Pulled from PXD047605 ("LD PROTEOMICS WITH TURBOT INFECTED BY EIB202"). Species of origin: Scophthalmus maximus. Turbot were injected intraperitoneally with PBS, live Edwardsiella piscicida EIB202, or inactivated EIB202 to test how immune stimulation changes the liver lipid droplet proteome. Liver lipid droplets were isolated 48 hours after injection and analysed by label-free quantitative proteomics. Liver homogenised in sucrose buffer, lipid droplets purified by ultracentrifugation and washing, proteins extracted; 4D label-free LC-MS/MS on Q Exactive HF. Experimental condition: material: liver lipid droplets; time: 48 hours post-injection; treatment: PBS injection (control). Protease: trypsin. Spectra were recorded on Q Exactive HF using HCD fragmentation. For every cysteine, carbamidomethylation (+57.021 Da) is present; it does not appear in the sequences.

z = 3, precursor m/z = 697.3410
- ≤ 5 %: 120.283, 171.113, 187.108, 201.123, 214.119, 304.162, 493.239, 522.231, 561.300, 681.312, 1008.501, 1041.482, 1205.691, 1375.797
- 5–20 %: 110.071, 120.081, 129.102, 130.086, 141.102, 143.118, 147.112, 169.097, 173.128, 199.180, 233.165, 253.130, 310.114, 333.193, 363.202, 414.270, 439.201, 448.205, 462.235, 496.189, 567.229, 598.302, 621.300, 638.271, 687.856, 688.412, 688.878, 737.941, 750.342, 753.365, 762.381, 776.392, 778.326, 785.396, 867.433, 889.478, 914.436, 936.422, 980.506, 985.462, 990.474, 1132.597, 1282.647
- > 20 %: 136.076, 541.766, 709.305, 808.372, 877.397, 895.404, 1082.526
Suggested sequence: DGHWAAAVSLPAESHVEWK
Match confidence: 99%
Could also be: nothing close
Modified residues: none; Formula: C95H136N26O28; Matched intensity: 74%; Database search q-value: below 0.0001
Assigned peaks: 110.07 is immonium H, 129.10 is y1-H2O, 130.09 is y1-NH3, 141.10 is internal-PA-CO, 143.12 is internal-AV-CO, 147.11 is y1, 169.10 is internal-PA, 171.11 is internal-AV, 173.13 is internal-SL-CO, 187.11 is internal-VS, 201.12 is internal-SL, 214.12 is internal-AAA, 310.11 is b3, 333.19 is y2, 439.20 is b9-H2O^2+, 448.21 is b9^2+, 462.24 is y3, 493.24 is y8^2+, 496.19 is b4, 522.23 is internal-PAESH, 541.77 is y9^2+, 561.30 is y4, 567.23 is b5, 598.30 is y10^2+, 621.30 is internal-PAESHV, 638.27 is b6, 681.31 is a7, 709.31 is b7, 785.40 is y6, 808.37 is b8, 877.40 is b9-H2O, 895.40 is b9, 914.44 is y7, 985.46 is y8, 990.47 is b10-H2O, 1082.53 is y9, 1282.65 is y11